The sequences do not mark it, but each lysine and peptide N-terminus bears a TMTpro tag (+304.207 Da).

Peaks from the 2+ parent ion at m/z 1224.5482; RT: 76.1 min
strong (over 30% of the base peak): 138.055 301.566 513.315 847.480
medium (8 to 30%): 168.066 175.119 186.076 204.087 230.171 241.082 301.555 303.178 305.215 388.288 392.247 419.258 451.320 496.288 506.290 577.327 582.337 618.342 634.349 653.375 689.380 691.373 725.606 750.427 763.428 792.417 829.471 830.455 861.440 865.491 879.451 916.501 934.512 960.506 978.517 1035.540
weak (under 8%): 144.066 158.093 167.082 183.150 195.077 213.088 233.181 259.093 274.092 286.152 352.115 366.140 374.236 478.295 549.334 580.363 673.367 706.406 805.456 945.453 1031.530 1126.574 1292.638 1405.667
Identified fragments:
- y8-H3PO4, 847.480
- y4, 513.315
- intact tag, 305.215
- y1, 175.119
- b1, 419.258
- b2, 506.290
- b7-H2O, 861.440
- b5, 691.373
- b7, 879.451
- b3, 577.327
- y5-H3PO4, 582.337
- y6-H3PO4, 653.375
- y7-H3PO4, 750.427
- b6, 792.417
- b8-H2O, 960.506
- b4, 634.349
- y2, 303.178
- b9, 1035.540
- y4-NH3, 496.288
- b8, 978.517
- b12-H3PO4, 1405.667
- y8, 945.453
- a2, 478.295
- y1-NH3, 158.093
- a3, 549.334
- y2-NH3, 286.152
Ranking:
1. NSAGGTSVGWDS[Phospho]PPAS[Phospho]PLQR (confidence 98%)
Modified residues: phosphorylation on S12 and phosphorylation on S16
Share of listed intensity explained: 51%
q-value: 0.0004
Taxon: Mus musculus
Observed mass: 2447.082 Da

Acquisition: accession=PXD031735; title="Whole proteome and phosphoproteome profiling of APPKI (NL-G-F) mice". The origin of the sample is Mus musculus. Sample details: material: brain. The sample was digested using trypsin. Spectra were acquired by HCD fragmentation; the instrument was Q Exactive HF.